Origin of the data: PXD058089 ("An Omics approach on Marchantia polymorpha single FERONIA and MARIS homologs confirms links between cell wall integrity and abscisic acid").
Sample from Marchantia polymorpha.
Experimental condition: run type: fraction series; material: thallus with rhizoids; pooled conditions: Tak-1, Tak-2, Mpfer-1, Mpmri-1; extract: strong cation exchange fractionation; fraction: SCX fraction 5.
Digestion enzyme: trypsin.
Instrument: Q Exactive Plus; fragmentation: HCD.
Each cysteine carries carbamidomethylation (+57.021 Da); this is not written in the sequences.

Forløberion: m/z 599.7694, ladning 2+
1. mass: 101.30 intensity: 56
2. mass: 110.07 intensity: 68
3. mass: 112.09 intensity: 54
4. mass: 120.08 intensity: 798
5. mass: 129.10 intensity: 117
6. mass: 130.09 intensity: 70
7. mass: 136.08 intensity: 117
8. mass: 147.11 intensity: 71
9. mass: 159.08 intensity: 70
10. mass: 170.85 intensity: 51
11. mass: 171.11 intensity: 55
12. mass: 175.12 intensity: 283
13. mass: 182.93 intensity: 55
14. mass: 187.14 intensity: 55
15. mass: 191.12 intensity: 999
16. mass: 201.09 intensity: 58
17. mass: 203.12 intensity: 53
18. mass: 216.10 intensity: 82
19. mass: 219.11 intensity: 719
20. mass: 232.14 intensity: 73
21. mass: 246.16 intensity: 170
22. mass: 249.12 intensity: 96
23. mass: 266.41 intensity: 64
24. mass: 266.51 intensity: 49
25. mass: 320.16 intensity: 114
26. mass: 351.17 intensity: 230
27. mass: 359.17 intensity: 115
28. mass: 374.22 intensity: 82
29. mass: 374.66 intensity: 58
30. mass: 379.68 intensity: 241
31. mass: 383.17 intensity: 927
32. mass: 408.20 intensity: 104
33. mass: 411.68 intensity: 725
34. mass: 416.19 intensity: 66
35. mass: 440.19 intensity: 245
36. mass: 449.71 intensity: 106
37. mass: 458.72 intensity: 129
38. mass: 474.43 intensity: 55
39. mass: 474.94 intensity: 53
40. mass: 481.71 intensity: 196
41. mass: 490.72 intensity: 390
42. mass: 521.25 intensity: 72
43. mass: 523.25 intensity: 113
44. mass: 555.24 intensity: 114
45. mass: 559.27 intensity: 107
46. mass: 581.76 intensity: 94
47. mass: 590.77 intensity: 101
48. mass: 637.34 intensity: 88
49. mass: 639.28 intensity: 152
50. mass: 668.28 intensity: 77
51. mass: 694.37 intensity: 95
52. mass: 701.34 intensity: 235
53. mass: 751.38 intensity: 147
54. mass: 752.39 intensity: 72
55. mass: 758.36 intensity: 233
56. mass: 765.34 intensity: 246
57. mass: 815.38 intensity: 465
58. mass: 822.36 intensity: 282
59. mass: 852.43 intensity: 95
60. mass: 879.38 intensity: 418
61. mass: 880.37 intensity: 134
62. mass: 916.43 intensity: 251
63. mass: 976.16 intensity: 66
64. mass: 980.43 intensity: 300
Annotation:
175.12  y1
246.16  y2
374.22  y3
521.25  y4
668.28  y5
765.34  y6
383.17  y6++
822.36  y7
411.68  y7++
879.38  y8
440.19  y8++
980.43  y9
490.72  y9++
219.11  b2
320.16  b3
701.34  y6-CH4SO
351.17  y6-CH4SO++
374.66  y6-NH3++
758.36  y7-CH4SO
379.68  y7-CH4SO++
815.38  y8-CH4SO
408.20  y8-CH4SO++
916.43  y9-CH4SO
458.72  y9-CH4SO++
481.71  y9-H2O++
555.24  y10-H2O++
359.17  b4-H2O
416.19  b5-H2O
191.12  a2
159.08  internal-TG
216.10  internal-TGG
249.12  internal-FT
112.09  immonium R-NH3
120.08  immonium F
Candidate: AFTGGPM[Oxidation]M[Oxidation]QAR
Confidence: 0.99
Bond coverage: 9 of 10
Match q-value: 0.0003
Precursor neutral mass: 1197.524 Da
Stretches of unproven order: A1-F2